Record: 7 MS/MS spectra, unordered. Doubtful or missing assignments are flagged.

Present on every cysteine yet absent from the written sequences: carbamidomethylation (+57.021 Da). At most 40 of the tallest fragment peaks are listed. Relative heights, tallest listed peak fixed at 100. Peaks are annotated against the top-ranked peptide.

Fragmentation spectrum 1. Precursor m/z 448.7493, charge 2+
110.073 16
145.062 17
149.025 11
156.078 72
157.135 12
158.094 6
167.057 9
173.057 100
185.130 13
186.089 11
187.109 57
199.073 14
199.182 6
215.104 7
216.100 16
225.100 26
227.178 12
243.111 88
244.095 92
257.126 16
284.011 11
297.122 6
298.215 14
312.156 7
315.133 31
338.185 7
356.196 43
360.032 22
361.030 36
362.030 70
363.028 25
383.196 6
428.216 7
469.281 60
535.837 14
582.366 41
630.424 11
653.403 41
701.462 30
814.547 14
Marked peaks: 156.078 (y1); 243.111 (y2); 356.196 (y3); 469.281 (y4); 582.366 (y5); 653.403 (y6); 173.057 (b2); 244.095 (b3); 315.133 (b4); 428.216 (b5); 225.100 (y2-H2O); 338.185 (y3-H2O); 297.122 (b4-H2O); 145.062 (a2); 216.100 (a3); 157.135 (int AL-CO); 185.130 (int AL); 199.182 (int LL-CO); 227.178 (int LL); 298.215 (int ALL); 110.073 (imm. H)
Possible peptides:
- DGAALLLSH - high, 99%
Modifications: none; Bond coverage: 7 of 8; Neutral mass: 895.484 Da

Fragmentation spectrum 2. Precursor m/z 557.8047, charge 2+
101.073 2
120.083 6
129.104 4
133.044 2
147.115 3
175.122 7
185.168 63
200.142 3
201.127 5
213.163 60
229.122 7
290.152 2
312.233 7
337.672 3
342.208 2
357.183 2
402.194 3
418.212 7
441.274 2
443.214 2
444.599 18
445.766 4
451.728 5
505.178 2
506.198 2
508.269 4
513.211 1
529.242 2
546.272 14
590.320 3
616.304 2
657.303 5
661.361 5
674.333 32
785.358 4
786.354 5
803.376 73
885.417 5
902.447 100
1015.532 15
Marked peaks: 175.122 (y1)
Possible peptides:
- (+42.01)-GIVEQQRSR - low, 60%
Neutral mass: 1113.595 Da

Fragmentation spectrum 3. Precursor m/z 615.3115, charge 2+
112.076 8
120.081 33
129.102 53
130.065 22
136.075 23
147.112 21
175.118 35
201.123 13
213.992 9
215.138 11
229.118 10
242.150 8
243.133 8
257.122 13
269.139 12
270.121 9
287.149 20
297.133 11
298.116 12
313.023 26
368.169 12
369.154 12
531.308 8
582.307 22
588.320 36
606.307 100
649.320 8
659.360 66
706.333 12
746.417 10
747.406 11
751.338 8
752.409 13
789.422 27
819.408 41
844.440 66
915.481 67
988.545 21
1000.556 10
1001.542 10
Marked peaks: 175.118 (y1); 531.308 (y4); 588.320 (y5); 659.360 (y6); 844.440 (y8); 915.481 (y9); 297.133 (b2-H2O); 298.116 (b2-NH3); 368.169 (b3-H2O); 369.154 (b3-NH3); 287.149 (a2); 606.307 (precursor-H2O++); 257.122 (int AGQ)
Possible peptides:
- QWAGQAGAWVR - high, 99%
Modifications: none; Bond coverage: 6 of 10; Neutral mass: 1228.608 Da

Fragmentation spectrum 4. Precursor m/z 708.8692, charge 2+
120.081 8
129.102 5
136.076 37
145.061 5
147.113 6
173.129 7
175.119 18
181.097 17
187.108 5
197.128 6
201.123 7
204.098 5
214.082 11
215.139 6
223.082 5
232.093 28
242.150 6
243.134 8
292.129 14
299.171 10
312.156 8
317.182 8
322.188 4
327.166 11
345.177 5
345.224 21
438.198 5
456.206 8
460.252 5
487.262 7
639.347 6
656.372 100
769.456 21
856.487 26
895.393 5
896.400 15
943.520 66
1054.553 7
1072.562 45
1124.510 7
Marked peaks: 175.119 (y1); 345.224 (y3); 460.252 (y4); 656.372 (y6); 769.456 (y7); 856.487 (y8); 943.520 (y9); 1072.562 (y10); 145.061 (b2); 232.093 (b3); 345.177 (b4); 639.347 (y6-NH3); 1054.553 (y10-H2O); 214.082 (b3-H2O); 327.166 (b4-H2O); 456.206 (b5-H2O); 204.098 (a3); 317.182 (a4); 173.129 (int SL-CO); 197.128 (int PV); 201.123 (int SL); 215.139 (int LE-CO); 243.134 (int LE); 312.156 (int PVD)
Possible peptides:
- SGSLESSIPVDVAR - high, 99%
Modifications: none; Bond coverage: 10 of 13; Neutral mass: 1415.724 Da

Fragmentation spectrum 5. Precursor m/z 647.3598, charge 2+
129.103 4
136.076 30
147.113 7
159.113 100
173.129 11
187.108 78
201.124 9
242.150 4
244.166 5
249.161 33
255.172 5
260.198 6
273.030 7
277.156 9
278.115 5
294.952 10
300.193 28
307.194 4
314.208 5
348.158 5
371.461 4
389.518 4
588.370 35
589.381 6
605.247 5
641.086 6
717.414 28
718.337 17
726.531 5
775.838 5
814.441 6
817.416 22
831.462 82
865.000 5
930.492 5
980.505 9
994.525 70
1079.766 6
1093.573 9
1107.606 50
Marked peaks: 147.113 (y1); 260.198 (y2); 588.370 (y5); 717.414 (y6); 831.462 (y7); 994.525 (y8); 1107.606 (y9); 187.108 (b2); 300.193 (b3); 129.103 (y1-H2O); 814.441 (y7-NH3); 159.113 (a2); 173.129 (int SL-CO); 201.124 (int SL); 242.150 (int LQ); 249.161 (int LY-CO); 277.156 (int LY); 278.115 (int YN); 136.076 (imm. Y)
Possible peptides:
- SVLYNESLQLK - high, 99%
Modifications: none; Bond coverage: 7 of 10; Neutral mass: 1292.705 Da

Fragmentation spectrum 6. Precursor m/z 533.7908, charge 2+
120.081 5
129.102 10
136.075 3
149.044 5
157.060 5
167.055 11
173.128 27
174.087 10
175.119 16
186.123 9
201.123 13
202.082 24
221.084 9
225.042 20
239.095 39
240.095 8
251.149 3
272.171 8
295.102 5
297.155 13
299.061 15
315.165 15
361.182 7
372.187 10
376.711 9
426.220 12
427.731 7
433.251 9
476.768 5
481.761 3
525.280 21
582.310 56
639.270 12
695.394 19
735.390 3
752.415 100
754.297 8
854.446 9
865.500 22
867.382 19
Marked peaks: 175.119 (y1); 426.220 (y3); 582.310 (y5); 695.394 (y6); 752.415 (y7); 376.711 (y7++); 865.500 (y8); 433.251 (y8++); 476.768 (y9++); 202.082 (b2); 315.165 (b3); 372.187 (b4); 735.390 (y7-NH3); 297.155 (b3-H2O); 174.087 (a2); 173.128 (int SL-CO); 201.123 (int SL)
Possible peptides:
- NSLGLGVNHR - high, 99%
Modifications: none; Bond coverage: 7 of 9; Neutral mass: 1065.567 Da

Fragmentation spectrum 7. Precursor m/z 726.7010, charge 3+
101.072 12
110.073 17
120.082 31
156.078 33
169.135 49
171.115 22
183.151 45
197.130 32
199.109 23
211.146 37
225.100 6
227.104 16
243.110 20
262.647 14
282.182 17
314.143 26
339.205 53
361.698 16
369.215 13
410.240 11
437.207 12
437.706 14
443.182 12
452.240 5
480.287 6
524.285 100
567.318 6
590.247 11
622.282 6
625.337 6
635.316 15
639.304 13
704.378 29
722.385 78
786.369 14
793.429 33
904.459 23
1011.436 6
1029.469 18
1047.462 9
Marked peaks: 156.078 (y1); 243.110 (y2); 314.143 (y3); 524.285 (y5); 262.647 (y5++); 625.337 (y6); 722.385 (y7); 361.698 (y7++); 793.429 (y8); 197.130 (b2); 639.304 (b6); 786.369 (b7); 1047.462 (b10); 225.100 (y2-H2O); 704.378 (y7-H2O); 904.459 (y9-NH3); 452.240 (y9-H2O++); 1029.469 (b10-H2O); 169.135 (a2); 171.115 (int PT-CO); 183.151 (int PL-CO); 199.109 (int PT); 211.146 (int PL); 227.104 (int PE); 282.182 (int PLA); 339.205 (int PLQ); 369.215 (int PLAS); 410.240 (int PLQA); 443.182 (int PESE); 480.287 (int PTPLA); 567.318 (int PTPLAS); 590.247 (int PESEF); 101.072 (imm. Q); 110.073 (imm. H); 120.082 (imm. F)
Possible peptides:
- PVPESEFSSSPLQAPTPLASH - high, 99%
Modifications: none; Bond coverage: 11 of 20; Neutral mass: 2177.081 Da

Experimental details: The sample analysed here came from Homo sapiens. The method of fragmentation was HCD.